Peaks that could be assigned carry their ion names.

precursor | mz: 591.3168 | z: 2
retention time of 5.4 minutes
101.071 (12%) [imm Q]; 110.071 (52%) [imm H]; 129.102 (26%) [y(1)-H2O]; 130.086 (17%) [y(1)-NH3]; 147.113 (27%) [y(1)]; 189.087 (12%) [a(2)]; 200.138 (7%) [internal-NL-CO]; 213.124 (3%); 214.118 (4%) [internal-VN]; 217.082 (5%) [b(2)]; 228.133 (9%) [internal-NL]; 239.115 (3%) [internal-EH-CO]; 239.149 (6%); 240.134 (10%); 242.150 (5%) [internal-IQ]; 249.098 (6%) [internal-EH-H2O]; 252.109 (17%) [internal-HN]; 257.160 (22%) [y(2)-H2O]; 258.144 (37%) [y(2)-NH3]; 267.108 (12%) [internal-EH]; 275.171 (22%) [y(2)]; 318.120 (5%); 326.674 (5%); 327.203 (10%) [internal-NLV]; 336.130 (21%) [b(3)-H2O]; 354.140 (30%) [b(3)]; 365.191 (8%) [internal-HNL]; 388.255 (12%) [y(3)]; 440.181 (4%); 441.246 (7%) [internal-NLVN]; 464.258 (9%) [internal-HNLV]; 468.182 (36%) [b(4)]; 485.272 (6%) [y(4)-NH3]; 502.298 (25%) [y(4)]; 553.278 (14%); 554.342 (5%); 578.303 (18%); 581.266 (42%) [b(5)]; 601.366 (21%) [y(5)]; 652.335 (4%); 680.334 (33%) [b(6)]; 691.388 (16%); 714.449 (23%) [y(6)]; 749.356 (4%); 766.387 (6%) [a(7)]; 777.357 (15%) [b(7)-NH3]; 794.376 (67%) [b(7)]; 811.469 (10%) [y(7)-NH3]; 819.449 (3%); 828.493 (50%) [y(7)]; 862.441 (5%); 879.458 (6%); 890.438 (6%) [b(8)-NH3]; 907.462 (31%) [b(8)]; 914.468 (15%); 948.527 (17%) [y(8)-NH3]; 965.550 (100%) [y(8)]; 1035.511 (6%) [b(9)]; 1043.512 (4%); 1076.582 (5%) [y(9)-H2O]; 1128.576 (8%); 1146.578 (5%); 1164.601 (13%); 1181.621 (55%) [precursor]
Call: SEHNLVNIQK
Estimated probability: 0.99
PTMs: none
Elemental formula: C50H84N16O17
Calculated monoisotopic mass: 1180.6200 Da
Precursor error: -0.8 ppm
Matched intensity: 86%
Bond coverage: 8 of 9
Stretches of unproven order: S1-E2

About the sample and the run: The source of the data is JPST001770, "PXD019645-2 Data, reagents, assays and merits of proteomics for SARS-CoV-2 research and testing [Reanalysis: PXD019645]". Protein cleavage by trypsin. The measurements were made on Orbitrap Fusion Lumos.